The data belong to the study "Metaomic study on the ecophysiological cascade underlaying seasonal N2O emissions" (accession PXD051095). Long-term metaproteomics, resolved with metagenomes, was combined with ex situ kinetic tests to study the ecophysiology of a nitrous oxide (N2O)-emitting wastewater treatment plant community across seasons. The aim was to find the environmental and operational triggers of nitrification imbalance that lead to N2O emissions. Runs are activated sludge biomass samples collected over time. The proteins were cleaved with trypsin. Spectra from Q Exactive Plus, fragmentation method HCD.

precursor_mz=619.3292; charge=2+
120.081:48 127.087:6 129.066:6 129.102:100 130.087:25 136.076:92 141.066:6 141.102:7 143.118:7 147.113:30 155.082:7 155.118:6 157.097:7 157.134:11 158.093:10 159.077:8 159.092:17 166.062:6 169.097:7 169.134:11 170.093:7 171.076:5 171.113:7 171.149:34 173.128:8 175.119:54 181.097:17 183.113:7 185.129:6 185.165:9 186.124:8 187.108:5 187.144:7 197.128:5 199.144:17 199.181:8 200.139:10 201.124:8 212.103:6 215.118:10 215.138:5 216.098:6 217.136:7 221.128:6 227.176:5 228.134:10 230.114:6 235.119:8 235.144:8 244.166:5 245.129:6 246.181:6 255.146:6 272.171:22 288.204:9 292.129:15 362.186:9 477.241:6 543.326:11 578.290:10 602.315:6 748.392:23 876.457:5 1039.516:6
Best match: VVYQGLTGSTGR
Assignment confidence: 99%
Modifications: none
Elemental formula: C53H88N16O18
Share of listed intensity explained: 30%
Cleavages seen: 6 of 11
Protein match: Succinate--CoA ligase [ADP-forming] subunit alpha (sucD, R4YWU6)
Neutral mass: 1236.644 Da
Order not fixed by the main ion series: G5-L6, G8-G11
Peak assignments:
136.076  imm. Y
175.119  y1
171.149  a2
748.392  y8
199.144  b2
578.290  y6
158.093  y1-NH3
477.241  y5
1039.516  y10
876.457  y9